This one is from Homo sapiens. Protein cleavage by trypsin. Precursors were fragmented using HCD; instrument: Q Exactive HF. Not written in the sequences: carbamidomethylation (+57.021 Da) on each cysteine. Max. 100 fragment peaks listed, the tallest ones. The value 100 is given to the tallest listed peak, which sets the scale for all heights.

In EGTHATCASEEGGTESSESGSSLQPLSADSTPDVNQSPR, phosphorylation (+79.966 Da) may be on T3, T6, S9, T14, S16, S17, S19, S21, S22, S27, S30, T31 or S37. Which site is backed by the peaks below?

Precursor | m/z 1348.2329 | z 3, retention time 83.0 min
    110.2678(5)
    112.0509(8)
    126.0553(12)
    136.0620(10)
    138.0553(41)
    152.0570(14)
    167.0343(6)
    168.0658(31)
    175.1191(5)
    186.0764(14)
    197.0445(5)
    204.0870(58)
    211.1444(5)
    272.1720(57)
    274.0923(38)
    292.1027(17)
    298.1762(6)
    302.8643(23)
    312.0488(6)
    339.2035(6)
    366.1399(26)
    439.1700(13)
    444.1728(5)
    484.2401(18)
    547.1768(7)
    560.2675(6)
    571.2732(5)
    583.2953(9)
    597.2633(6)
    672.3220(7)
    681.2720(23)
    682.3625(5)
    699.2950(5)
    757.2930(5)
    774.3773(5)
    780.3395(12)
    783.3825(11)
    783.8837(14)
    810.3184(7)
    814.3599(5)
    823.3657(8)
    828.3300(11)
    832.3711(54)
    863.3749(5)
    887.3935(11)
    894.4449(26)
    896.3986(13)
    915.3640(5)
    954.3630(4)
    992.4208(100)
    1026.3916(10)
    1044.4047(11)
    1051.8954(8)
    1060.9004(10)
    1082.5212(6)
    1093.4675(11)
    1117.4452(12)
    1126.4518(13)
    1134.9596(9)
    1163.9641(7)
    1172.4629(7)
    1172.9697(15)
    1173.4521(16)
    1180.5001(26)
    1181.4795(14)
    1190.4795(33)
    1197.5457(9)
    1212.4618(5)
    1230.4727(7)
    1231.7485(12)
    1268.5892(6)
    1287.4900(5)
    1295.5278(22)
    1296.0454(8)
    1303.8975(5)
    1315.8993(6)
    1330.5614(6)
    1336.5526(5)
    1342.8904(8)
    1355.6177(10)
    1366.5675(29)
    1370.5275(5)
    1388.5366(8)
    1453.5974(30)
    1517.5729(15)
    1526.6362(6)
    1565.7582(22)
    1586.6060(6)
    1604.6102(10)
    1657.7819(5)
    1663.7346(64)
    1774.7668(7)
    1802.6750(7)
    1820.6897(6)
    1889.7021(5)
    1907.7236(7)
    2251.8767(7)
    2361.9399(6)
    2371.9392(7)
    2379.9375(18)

Localization to S37 is in line with y3 at 439.1700, y5 at 681.2720 and y8 at 992.4208; localization to T31 is not. The observation of y3 at 439.1700, y5 at 681.2720 and y8 at 992.4208 is consistent with S37 and inconsistent with S30. Modification at S37 explains y8 at 992.4208, y10 at 1180.5001 and y12 at 1366.5675; modification at S27 does not. EGTHATCASEEGGTESSESGSSLQPLSADSTPDVNQS(ph)PR, with S37 as the site.

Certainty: 99%
Fragment matches:
175.1191: y1
272.1720: y2
439.1700: y3
681.2720: y5
780.3395: y6
992.4208: y8
1093.4675: y9
1180.5001: y10
1295.5278: y11
1366.5675: y12
1453.5974: y13
1663.7346: y15
832.3711: y15++
896.3986: y16++
597.2633: b6
757.2930: b7
828.3300: b8
915.3640: b9
1044.4047: b10
1173.4521: b11
1230.4727: b12
1287.4900: b13
1388.5366: b14
1517.5729: b15
1604.6102: b16
1820.6897: b18
1907.7236: b19
954.3630: b19++
1026.3916: b21++
2251.8767: b23
1126.4518: b23++
2379.9375: b24
1190.4795: b24++
583.2953: y5-H3PO4
682.3625: y6-H3PO4
894.4449: y8-H3PO4
1082.5212: y10-H3PO4
1197.5457: y11-H3PO4
1268.5892: y12-H3PO4
1355.6177: y13-H3PO4
1565.7582: y15-H3PO4
783.3825: y15-H3PO4++
823.3657: y15-H2O++
1774.7668: y16-NH3
887.3935: y16-H2O++
204.0870: b4-H2O++
810.3184: b8-H2O
1212.4618: b12-H2O
1370.5275: b14-H2O
1586.6060: b16-H2O
1802.6750: b18-H2O
1889.7021: b19-H2O
1060.9004: b22-H2O++
1117.4452: b23-H2O++
2361.9399: b24-H2O
1181.4795: b24-H2O++
1330.5614: b27-NH3++
211.1444: PL internal
298.1762: PLS internal
339.2035: LQP internal
484.2401: PLSAD internal
571.2732: PLSADS internal
783.8837: y15-H3PO4++ isotope